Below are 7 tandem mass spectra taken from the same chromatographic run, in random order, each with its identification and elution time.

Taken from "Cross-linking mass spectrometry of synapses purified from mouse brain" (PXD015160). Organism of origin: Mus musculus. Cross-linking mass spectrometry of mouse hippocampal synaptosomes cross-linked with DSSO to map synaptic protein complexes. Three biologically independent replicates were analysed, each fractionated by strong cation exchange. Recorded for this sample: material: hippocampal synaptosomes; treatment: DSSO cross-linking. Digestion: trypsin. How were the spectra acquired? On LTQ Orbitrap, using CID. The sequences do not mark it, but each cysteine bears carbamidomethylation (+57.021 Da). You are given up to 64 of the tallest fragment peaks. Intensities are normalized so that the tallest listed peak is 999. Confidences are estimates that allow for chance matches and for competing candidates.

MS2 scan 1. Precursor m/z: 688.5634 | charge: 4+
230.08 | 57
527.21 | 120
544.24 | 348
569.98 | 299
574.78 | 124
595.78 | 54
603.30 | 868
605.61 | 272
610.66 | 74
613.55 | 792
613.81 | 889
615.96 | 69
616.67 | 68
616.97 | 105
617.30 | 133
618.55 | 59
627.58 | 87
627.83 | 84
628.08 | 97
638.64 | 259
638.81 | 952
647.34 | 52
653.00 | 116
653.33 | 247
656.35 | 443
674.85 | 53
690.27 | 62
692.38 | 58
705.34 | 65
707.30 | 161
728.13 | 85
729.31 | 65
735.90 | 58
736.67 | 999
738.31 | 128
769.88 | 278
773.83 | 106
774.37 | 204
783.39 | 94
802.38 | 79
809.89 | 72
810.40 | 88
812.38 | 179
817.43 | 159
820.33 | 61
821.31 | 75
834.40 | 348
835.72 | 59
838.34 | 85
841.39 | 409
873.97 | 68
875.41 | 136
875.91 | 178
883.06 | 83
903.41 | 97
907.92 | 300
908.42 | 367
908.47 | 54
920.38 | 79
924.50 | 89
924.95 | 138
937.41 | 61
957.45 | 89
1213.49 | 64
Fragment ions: 574.78 -> y9^2+; 603.30 -> y10^2+; 638.81 -> y11^2+; 769.88 -> y13^2+; 834.40 -> y14^2+; 907.92 -> y15^2+; 605.61 -> y15^3+; 957.45 -> y16^2+; 638.64 -> y16^3+; 736.67 -> y18^3+; 774.37 -> y19^3+; 812.38 -> y20^3+; 841.39 -> y21^3+; 230.08 -> b2; 544.24 -> b5; 707.30 -> b6; 838.34 -> b7; 937.41 -> b8; 1213.49 -> b10; 875.91 -> y15-CH4SO^2+; 527.21 -> b5-NH3; 690.27 -> b6-NH3; 820.33 -> b7-H2O; 821.31 -> b7-NH3; 920.38 -> b8-NH3; 908.42 -> y15^2+ isotope
First choice: DNSNLYMVM(+15.99)EYVAGGEM(+15.99)FSHLRR
Chance of being right: 99%
Lower-ranked matches: n/a
tR = 124.1 min

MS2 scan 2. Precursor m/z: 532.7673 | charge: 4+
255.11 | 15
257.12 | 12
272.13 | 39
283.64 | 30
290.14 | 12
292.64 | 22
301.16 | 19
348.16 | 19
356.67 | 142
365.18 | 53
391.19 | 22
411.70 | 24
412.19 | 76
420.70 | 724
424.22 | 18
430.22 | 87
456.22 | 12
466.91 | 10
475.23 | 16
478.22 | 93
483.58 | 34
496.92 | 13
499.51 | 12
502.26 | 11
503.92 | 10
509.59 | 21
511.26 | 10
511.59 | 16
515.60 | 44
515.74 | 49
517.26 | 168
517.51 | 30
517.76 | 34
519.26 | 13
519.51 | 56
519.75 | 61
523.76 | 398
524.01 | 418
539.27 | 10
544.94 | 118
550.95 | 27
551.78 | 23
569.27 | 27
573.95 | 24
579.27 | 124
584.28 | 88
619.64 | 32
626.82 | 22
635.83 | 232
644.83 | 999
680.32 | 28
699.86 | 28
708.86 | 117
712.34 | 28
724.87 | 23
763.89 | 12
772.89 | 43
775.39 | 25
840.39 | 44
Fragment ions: 391.19 -> y3; 478.22 -> y4; 579.27 -> y5; 290.14 -> y5^2+; 680.32 -> y6; 644.83 -> y11^2+; 430.22 -> y11^3+; 708.86 -> y12^2+; 772.89 -> y13^2+; 515.60 -> y13^3+; 619.64 -> y16^3+; 272.13 -> b2; 456.22 -> b4; 584.28 -> b5; 292.64 -> b5^2+; 712.34 -> b6; 356.67 -> b6^2+; 840.39 -> b7; 420.70 -> b7^2+; 724.87 -> b12^2+; 483.58 -> b12^3+; 775.39 -> b13^2+; 517.26 -> b13^3+; 550.95 -> b14^3+; 635.83 -> y11-H2O^2+; 699.86 -> y12-H2O^2+; 763.89 -> y13-H2O^2+; 255.11 -> b2-NH3; 283.64 -> b5-H2O^2+; 348.16 -> b6-NH3^2+; 411.70 -> b7-H2O^2+; 412.19 -> b7-NH3^2+; 257.12 -> internal-QQ; 569.27 -> internal-PSQQQ
First choice: DRPSQQQPLRNQTTSSER
Chance of being right: 99%
Lower-ranked matches: n/a
tR = 24.3 min

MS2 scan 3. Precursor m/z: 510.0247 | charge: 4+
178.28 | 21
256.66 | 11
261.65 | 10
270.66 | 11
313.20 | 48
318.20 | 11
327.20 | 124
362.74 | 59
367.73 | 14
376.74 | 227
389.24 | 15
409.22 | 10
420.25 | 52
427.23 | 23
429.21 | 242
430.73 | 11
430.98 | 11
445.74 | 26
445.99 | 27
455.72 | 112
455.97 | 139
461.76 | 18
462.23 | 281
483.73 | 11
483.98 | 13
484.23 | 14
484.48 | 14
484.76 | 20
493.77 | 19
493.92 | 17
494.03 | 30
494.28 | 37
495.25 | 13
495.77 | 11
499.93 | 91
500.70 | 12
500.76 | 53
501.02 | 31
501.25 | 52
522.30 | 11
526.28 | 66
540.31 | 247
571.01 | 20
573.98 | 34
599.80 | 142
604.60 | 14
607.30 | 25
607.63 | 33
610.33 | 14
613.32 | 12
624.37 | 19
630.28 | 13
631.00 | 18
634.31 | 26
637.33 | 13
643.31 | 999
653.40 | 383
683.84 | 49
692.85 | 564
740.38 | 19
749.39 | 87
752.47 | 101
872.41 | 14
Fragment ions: 610.33 -> y5; 461.76 -> y8^2+; 526.28 -> y9^2+; 599.80 -> y10^2+; 643.31 -> y11^2+; 429.21 -> y11^3+; 692.85 -> y12^2+; 462.23 -> y12^3+; 749.39 -> y13^2+; 499.93 -> y13^3+; 427.23 -> b5; 540.31 -> b6; 270.66 -> b6^2+; 653.40 -> b7; 327.20 -> b7^2+; 752.47 -> b8; 376.74 -> b8^2+; 420.25 -> b9^2+; 493.77 -> b10^2+; 631.00 -> b18^3+; 634.31 -> y11-H2O^2+; 683.84 -> y12-H2O^2+; 740.38 -> y13-H2O^2+; 409.22 -> b5-H2O; 522.30 -> b6-H2O; 261.65 -> b6-H2O^2+; 318.20 -> b7-H2O^2+; 367.73 -> b8-H2O^2+; 484.76 -> b10-H2O^2+; 613.32 -> b12-H2O^2+; 494.03 -> prec-CH4SO^4+; 494.28 -> prec-CH4SO^4+ isotope
First choice: KGPGSLLVSM(+15.99)EQLASYGRK
Chance of being right: 99%
Lower-ranked matches: n/a
tR = 75.9 min

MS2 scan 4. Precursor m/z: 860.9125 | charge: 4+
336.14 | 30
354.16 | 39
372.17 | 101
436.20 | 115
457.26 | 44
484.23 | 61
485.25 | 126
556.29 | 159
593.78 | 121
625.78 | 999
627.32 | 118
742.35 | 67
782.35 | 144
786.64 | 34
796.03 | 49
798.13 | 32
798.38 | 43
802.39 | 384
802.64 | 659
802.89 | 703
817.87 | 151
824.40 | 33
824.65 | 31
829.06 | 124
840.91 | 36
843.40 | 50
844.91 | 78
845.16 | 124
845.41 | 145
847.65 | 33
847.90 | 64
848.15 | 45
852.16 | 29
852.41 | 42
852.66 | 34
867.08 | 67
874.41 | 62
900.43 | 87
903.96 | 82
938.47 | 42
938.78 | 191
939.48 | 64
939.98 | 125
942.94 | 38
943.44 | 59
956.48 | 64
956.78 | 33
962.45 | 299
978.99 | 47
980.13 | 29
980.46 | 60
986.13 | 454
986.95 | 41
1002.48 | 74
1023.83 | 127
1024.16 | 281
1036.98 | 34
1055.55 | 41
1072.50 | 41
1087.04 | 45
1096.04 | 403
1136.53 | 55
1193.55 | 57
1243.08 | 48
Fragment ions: 436.20 -> y3; 484.23 -> y7^2+; 625.78 -> y10^2+; 782.35 -> y13^2+; 817.87 -> y14^2+; 874.41 -> y15^2+; 942.94 -> y16^2+; 1036.98 -> y18^2+; 1072.50 -> y19^2+; 1136.53 -> y21^2+; 1193.55 -> y22^2+; 796.03 -> y22^3+; 1243.08 -> y23^2+; 829.06 -> y23^3+; 900.43 -> y25^3+; 938.78 -> y26^3+; 962.45 -> y27^3+; 986.13 -> y28^3+; 1023.83 -> y29^3+; 802.39 -> y30^4+; 372.17 -> b3; 485.25 -> b4; 556.29 -> b5; 627.32 -> b6; 742.35 -> b7; 843.40 -> b8; 956.48 -> b9; 1055.55 -> b10; 903.96 -> b18^2+; 939.48 -> b19^2+; 1096.04 -> b22^2+; 1002.48 -> b29^3+; 593.78 -> y10-CH4SO^2+; 354.16 -> b3-H2O; 938.47 -> b9-H2O; 978.99 -> b20-H2O^2+; 1087.04 -> b22-H2O^2+; 457.26 -> a4; 844.91 -> prec-CH4SO^4+; 802.64 -> y30^4+ isotope; 802.89 -> y30^4+ 2nd isotope; 845.16 -> prec-CH4SO^4+ isotope; 845.41 -> prec-CH4SO^4+ 2nd isotope; 939.98 -> b19^2+ isotope; 943.44 -> y16^2+ isotope; 1024.16 -> y29^3+ isotope
First choice: FSHLAADTIVNGAATSHLAPTDPADRLM(+15.99)DTCR
Chance of being right: 99%
Lower-ranked matches: n/a
tR = 97.7 min

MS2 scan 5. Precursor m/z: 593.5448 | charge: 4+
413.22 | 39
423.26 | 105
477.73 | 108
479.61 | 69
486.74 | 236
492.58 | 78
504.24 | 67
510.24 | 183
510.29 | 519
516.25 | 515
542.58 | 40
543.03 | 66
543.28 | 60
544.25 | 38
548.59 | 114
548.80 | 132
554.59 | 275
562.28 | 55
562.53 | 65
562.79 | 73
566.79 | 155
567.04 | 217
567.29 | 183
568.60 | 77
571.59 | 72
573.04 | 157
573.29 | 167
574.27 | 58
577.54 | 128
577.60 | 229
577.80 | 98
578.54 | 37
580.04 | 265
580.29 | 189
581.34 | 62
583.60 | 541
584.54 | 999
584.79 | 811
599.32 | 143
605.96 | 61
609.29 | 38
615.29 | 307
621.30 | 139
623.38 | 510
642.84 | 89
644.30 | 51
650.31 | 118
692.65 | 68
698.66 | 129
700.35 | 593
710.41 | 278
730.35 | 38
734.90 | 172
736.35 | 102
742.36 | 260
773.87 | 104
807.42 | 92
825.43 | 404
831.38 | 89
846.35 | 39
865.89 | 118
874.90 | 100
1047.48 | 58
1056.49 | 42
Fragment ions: 423.26 -> y3; 510.29 -> y4; 623.38 -> y5; 710.41 -> y6; 825.43 -> y7; 413.22 -> y7^2+; 486.74 -> y8^2+; 544.25 -> y9^2+; 548.80 -> b10^2+; 599.32 -> b11^2+; 642.84 -> b12^2+; 700.35 -> b13^2+; 773.87 -> b14^2+; 516.25 -> b14^3+; 831.38 -> b15^2+; 554.59 -> b15^3+; 874.90 -> b16^2+; 583.60 -> b16^3+; 621.30 -> b17^3+; 650.31 -> b18^3+; 1056.49 -> b19^2+; 742.36 -> b20^3+; 807.42 -> y7-H2O; 477.73 -> y8-H2O^2+; 865.89 -> b16-H2O^2+; 1047.48 -> b19-H2O^2+; 577.54 -> prec-CH4SO^4+; 577.80 -> prec-CH4SO^4+ isotope
First choice: GRGELVSHFLTSDM(+15.99)DSLSYLK
Chance of being right: 99%
Lower-ranked matches: n/a
tR = 111.4 min

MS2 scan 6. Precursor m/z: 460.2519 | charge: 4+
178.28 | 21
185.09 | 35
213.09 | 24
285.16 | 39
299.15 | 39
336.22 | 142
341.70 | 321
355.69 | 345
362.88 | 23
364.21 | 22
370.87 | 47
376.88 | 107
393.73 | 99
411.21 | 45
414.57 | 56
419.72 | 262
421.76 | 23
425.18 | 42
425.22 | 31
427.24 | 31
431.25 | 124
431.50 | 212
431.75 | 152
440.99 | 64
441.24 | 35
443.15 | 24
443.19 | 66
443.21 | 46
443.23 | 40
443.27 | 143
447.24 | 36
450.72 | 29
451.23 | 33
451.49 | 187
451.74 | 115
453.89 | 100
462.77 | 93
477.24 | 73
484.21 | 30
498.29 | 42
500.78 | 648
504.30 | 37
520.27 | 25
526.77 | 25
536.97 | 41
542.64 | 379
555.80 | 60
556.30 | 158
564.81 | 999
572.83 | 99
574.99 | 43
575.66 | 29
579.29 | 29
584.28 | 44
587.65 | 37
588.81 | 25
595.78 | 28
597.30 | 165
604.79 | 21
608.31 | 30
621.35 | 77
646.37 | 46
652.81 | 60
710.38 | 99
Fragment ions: 336.22 -> y5^2+; 393.73 -> y6^2+; 443.27 -> y7^2+; 500.78 -> y8^2+; 564.81 -> y9^2+; 376.88 -> y9^3+; 621.35 -> y10^2+; 414.57 -> y10^3+; 504.30 -> y12^3+; 542.64 -> y13^3+; 574.99 -> y14^3+; 431.50 -> y14^4+; 213.09 -> b2; 484.21 -> b4; 597.30 -> b5; 299.15 -> b5^2+; 710.38 -> b6; 355.69 -> b6^2+; 419.72 -> b7^2+; 477.24 -> b8^2+; 526.77 -> b9^2+; 584.28 -> b10^2+; 555.80 -> y9-H2O^2+; 556.30 -> y9-NH3^2+; 579.29 -> b5-H2O; 411.21 -> b7-NH3^2+; 185.09 -> a2; 443.21 -> internal-DVDI; 431.75 -> y14^4+ isotope
First choice: DPDRLLQDVDINRLR
Chance of being right: 99%
Lower-ranked matches: n/a
tR = 103.0 min

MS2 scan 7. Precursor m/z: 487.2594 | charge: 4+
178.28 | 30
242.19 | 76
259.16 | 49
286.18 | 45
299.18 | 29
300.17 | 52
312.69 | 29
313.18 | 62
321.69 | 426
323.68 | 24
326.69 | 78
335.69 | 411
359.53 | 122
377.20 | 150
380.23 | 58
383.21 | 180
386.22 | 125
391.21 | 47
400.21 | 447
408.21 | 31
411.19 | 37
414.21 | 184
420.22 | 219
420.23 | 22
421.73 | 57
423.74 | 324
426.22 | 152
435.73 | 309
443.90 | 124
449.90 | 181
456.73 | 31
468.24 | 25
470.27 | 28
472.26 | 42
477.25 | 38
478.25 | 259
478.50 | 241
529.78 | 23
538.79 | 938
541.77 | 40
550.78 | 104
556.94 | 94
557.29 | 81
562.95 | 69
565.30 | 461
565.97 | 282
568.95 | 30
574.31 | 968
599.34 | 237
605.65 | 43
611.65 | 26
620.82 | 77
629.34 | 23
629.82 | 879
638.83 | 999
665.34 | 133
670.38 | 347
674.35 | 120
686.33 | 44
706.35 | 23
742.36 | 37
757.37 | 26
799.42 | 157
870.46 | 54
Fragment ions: 259.16 -> y4^2+; 323.68 -> y5^2+; 380.23 -> y6^2+; 423.74 -> y7^2+; 538.79 -> y9^2+; 359.53 -> y9^3+; 574.31 -> y10^2+; 383.21 -> y10^3+; 638.83 -> y11^2+; 426.22 -> y11^3+; 674.35 -> y12^2+; 449.90 -> y12^3+; 568.95 -> y15^3+; 611.65 -> y16^3+; 242.19 -> b2; 599.34 -> b5; 300.17 -> b5^2+; 670.38 -> b6; 335.69 -> b6^2+; 799.42 -> b7; 400.21 -> b7^2+; 870.46 -> b8; 435.73 -> b8^2+; 550.78 -> b10^2+; 629.34 -> y5-NH3; 529.78 -> y9-H2O^2+; 565.30 -> y10-H2O^2+; 629.82 -> y11-H2O^2+; 665.34 -> y12-H2O^2+; 468.24 -> b4-H2O; 326.69 -> b6-H2O^2+; 391.21 -> b7-H2O^2+; 477.25 -> b9-H2O^2+; 541.77 -> b10-H2O^2+; 706.35 -> b13-H2O^2+
First choice: LKEDLAEATESLESVRR
Chance of being right: 99%
Lower-ranked matches: n/a
tR = 82.0 min